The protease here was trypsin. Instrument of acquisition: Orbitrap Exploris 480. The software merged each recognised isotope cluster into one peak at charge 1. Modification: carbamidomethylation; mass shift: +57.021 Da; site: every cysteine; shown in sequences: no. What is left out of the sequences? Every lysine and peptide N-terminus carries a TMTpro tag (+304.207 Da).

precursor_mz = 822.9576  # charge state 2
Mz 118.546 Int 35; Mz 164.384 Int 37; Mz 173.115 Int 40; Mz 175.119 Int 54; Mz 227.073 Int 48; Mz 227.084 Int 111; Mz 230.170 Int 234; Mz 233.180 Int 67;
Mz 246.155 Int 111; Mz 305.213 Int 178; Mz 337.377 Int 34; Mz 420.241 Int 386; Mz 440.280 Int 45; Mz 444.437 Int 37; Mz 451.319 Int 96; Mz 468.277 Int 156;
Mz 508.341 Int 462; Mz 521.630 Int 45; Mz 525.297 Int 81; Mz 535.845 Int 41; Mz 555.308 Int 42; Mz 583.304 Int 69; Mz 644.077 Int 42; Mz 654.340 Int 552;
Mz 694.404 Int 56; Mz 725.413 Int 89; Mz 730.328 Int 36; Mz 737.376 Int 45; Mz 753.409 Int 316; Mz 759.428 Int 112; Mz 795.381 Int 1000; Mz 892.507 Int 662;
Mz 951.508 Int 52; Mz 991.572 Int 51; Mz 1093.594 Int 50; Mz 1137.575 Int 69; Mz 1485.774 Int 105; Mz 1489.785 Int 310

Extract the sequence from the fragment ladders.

The 2+ precursor ion, m/z 822.9576, has neutral mass 1643.901 Da.

y series, C-terminal end first, starting from the mass of water plus a proton (19.018):
y1 451.319: +432.301 = K(+304.21)
y2 508.341: +57.022 = G
y? 694.404: +186.063 = a gap (could be W, or A + D, or E + G, in either order)
y? 892.507: +198.103 = a gap (could be P + T, in either order)
y? 991.572: +99.065 = V
Delta mass, final y ion to intact peptide (MH+): 653.34 = a gap (could be W + Y, after taking off the terminal +304.21, in either order)

From the N-terminus, the b series, with one proton (1.007) as its origin:
b1 468.277: +467.270 = Y with the terminal +304.21
b2 525.297: +57.020 = G
b3 654.340: +129.043 = E
b4 753.409: +99.069 = V
b6 951.508: +198.099 = a gap (could be P + T, in either order)
b? 1137.575: +186.067 = a gap (could be W, or A + D, or E + G, in either order)
Last b ion to whole peptide (MH+, less water): 489.32 = a gap (could be G + K(+304.21), in either order)

Sequence with mass gaps: YGEV<gap 198.099><gap 186.067>GK.

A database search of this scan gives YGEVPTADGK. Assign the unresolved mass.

- PT: calculated 198.100, observed 198.099
- AD: calculated 186.064, observed 186.067
Its calculated mass is 1643.902 Da, and the precursor gives 1643.901.

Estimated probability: 0.99
Fragment ions:
451.32 → y1
508.34 → y2
694.40 → y4
892.51 → y6
991.57 → y7
468.28 → b1
525.30 → b2
654.34 → b3
753.41 → b4
951.51 → b6
1137.58 → b8
440.28 → a1
725.41 → a4
305.21 → cleaved tag